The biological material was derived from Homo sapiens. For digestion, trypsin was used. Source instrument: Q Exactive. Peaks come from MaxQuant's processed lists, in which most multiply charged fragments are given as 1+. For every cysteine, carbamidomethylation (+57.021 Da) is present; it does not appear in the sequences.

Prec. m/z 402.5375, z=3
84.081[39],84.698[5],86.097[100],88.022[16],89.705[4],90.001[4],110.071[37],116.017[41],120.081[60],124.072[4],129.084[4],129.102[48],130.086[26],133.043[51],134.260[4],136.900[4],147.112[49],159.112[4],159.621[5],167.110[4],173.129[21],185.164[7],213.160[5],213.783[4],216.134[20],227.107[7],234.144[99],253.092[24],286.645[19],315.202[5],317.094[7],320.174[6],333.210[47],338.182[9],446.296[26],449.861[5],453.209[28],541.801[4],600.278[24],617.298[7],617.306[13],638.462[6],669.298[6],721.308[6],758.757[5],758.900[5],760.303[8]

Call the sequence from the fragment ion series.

The 3+ precursor ion, m/z 402.5375, has neutral mass 1204.591 Da.

We read the y series from the C-terminus, starting from water plus a proton (19.018):
y1 147.112: +128.094 = K
y2 234.144: +87.032 = S
y3 333.210: +99.066 = V
y4 446.296: +113.086 = L/I
The gap from the last y ion to the whole peptide (MH+) is 759.30, which corresponds to a stretch of undetermined residues

b ions: N-terminus first, starting mass one proton (1.007):
b ion 338.182: +337.175 = a stretch of undetermined residues
b ion 453.209: +115.027 = D
b ion 600.278: +147.069 = F
b ion 760.303: +160.025 = C(+57.02)

The steps fix [337.175 Da]DFCLVSK, where a mass stands for residues that they leave open. L = Leu or Ile.

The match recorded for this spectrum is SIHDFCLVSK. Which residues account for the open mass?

Gap 337.175 -> SIH (337.175)
Calculated mass 1204.591 Da; observed 1204.591 Da.

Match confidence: firm, 99%
Ions assigned: 84.081 (K-NH3 immonium); 86.097 (L/I immonium); 110.071 (H immonium); 120.081 (F immonium); 129.102 (y1-H2O+); 130.086 (y1-NH3+); 133.043 (C(cam) immonium); 147.112 (y1+); 167.110 (y3++); 173.129 (a2+); 185.164 (int. LV-CO); 213.160 (int. LV); 216.134 (y2-H2O+); 227.107 (b4++); 234.144 (y2+); 253.092 (int. HD); 315.202 (y3-H2O+); 320.174 (b3-H2O+); 333.210 (y3+); 338.182 (b3+); 446.296 (y4+); 453.209 (b4+); 600.278 (b5+); 760.303 (b6+)